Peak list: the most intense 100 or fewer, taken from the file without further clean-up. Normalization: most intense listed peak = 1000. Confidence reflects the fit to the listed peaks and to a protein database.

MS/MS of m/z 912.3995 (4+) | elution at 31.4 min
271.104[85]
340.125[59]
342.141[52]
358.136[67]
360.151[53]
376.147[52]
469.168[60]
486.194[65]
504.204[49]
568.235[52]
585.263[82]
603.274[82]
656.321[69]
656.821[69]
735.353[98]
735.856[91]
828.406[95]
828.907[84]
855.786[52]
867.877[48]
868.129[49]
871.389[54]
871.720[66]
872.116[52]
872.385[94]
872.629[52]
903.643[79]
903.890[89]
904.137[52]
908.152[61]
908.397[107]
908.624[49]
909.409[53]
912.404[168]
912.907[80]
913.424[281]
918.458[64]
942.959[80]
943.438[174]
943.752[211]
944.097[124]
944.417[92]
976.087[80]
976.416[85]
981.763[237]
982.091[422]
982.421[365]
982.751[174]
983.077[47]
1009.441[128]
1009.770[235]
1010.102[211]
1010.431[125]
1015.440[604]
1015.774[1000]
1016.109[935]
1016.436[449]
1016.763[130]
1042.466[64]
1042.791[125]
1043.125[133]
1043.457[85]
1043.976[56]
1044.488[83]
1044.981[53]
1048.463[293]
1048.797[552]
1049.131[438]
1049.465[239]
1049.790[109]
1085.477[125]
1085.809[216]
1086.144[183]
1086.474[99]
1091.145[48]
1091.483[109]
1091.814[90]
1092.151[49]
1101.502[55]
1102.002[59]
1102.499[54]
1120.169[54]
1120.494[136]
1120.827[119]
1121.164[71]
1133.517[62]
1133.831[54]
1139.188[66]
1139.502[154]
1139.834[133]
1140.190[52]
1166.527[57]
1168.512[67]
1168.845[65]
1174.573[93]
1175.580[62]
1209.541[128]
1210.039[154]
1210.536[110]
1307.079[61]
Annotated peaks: 918.458 -> y(8), 1174.573 -> y(11), 656.321 -> y(12) 2+, 735.353 -> y(14) 2+, 828.406 -> y(16) 2+, 942.959 -> y(18) 2+, 1043.976 -> y(20) 2+, 1101.502 -> y(21) 2+, 1209.541 -> y(23) 2+, 871.389 -> y(25) 3+, 376.147 -> b(5), 504.204 -> b(6), 603.274 -> b(7), 271.104 -> b(4)-H2O, 358.136 -> b(5)-H2O, 486.194 -> b(6)-H2O, 585.263 -> b(7)-H2O, 360.151 -> internal-SGSQ, 469.168 -> internal-HSED, 656.821 -> y(12) 2+ isotope, 735.856 -> y(14) 2+ isotope, 828.907 -> y(16) 2+ isotope, 871.720 -> y(25) 3+ isotope, 1102.002 -> y(21) 2+ isotope, 1102.499 -> y(21) 2+ 2nd isotope, 1175.580 -> y(11) isotope, 1210.039 -> y(23) 2+ isotope, 1210.536 -> y(23) 2+ 2nd isotope
Ranked matches: {"GSSGSQVTNSEGHSEDSDTQSVSAHGQAGPHQQSHK with an M+1 precursor": "75%", "GSSGSQVTN(deam)SEGHSEDSDTQSVSAHGQAGPHQQSHK": "10%"}
The extra dalton could be deamidation or an isotope peak.
Source protein: Filaggrin (FLG, P20930)
Protein positions: 1389-1424

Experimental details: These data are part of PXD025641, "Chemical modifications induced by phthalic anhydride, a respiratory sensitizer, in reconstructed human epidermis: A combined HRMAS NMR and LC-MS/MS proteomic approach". The sample is from Homo sapiens. The sample: material: reconstructed human epidermis. Proteins were digested with trypsin. Tandem mass spectra were obtained on Q Exactive HF.